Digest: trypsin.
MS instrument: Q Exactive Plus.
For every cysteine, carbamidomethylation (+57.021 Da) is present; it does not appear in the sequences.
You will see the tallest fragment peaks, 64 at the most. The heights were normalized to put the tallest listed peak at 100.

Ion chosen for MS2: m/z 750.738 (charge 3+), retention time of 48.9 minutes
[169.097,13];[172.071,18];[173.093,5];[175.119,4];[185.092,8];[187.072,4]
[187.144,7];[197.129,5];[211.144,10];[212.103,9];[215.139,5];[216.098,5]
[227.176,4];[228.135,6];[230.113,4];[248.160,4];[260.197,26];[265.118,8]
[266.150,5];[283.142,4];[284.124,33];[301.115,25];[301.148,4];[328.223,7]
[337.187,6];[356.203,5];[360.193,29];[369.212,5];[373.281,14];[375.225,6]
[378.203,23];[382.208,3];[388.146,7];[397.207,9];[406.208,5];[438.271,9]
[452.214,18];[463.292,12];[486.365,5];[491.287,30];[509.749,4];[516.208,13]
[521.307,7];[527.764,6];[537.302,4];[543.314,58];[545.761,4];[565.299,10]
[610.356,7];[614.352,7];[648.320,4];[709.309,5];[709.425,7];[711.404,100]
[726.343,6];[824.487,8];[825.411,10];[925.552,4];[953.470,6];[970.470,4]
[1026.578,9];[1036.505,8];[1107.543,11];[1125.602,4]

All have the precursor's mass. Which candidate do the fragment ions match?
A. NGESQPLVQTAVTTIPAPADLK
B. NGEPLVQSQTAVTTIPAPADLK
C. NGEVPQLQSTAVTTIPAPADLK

Answer: A
Ion matches (b and y): 15 for A, 13 for B and 12 for C.

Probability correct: 0.99
What each peak is: 260.197 y2+ +LK, 375.225 y3+ +D, 543.314 y5+ +PA, 614.352 y6+ +A, 711.404 y7+ +P, 356.203 y7++, 824.487 y8+ +I, 1026.578 y10+ +TT, 172.071 b2+ +NG, 301.115 b3+ +E, 388.146 b4+ +S, 516.208 b5+ +Q, 726.343 b7+ +PL, 825.411 b8+ +V, 953.470 b9+ +Q, 709.309 b7-NH3+, 1036.505 b10-H2O+, 1107.543 b11-H2O+, 1125.602 precursor++, 169.097 internal-PA, 173.093 internal-TA, 187.072 internal-GE, 187.144 internal-TI-CO, 197.129 internal-TI-H2O, 211.144 internal-PL, 212.103 internal-QT-H2O, 215.139 internal-TI, 216.098 internal-SQ, 228.135 internal-VQ, 230.113 internal-QT, 266.150 internal-PAP, 284.124 internal-PAD, 337.187 internal-PAPA, 397.207 internal-PADL, 438.271 internal-QPLV, 452.214 internal-PAPAD, 565.299 internal-PAPADL, 610.356 internal-PLVQTA